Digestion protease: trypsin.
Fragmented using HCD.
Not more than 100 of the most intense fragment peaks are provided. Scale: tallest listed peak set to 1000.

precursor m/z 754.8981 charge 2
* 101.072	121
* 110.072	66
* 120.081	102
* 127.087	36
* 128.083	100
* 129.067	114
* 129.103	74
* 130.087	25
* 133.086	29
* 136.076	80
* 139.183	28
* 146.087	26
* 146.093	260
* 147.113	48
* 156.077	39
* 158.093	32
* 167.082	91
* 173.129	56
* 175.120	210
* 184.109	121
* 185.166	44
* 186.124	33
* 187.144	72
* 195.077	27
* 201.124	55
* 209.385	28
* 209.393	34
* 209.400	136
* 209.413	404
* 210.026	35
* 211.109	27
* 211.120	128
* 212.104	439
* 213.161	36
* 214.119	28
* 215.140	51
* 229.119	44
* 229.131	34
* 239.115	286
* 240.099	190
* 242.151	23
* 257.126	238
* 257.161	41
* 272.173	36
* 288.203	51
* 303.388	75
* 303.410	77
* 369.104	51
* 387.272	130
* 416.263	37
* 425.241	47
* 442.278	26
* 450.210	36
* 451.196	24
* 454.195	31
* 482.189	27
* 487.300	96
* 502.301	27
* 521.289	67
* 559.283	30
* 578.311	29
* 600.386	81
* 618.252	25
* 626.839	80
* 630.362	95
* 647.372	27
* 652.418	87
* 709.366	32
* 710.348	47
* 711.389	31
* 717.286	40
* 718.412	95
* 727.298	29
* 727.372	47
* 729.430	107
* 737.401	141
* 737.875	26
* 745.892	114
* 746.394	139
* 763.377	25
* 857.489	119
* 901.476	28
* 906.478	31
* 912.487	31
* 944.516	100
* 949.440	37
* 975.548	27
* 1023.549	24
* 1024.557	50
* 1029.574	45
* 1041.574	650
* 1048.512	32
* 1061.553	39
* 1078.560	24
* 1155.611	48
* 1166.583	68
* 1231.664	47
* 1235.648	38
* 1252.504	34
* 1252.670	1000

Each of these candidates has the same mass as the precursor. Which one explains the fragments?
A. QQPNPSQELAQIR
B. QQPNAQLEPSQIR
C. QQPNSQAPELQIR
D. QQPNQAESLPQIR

Answer A: QQPNPSQELAQIR. Matched b and y fragment ions: 15 for A, 10 for B, 10 for C and 10 for D.

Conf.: 99%
Peak identities:
m/z 1252.670: y11
m/z 1041.574: y9
m/z 212.104: int PN
m/z 239.115: b2-18
m/z 257.126: b2
m/z 175.120: y1
m/z 240.099: b2-17
m/z 746.394: prec-18^2 13C
m/z 101.072: a1
m/z 184.109: int PN-28
m/z 857.489: y7
m/z 745.892: prec-18^2
m/z 729.430: y6
m/z 944.516: y8
m/z 487.300: y4
m/z 600.386: y5
m/z 626.839: y11^2
m/z 521.289: y9^2
m/z 288.203: y2
m/z 1155.611: y10
m/z 1235.648: y11-17
m/z 416.263: y3
m/z 450.210: b4-18
m/z 229.131: a2
m/z 158.093: y1-17
m/z 578.311: y10^2
m/z 451.196: b4-17
m/z 242.151: int QI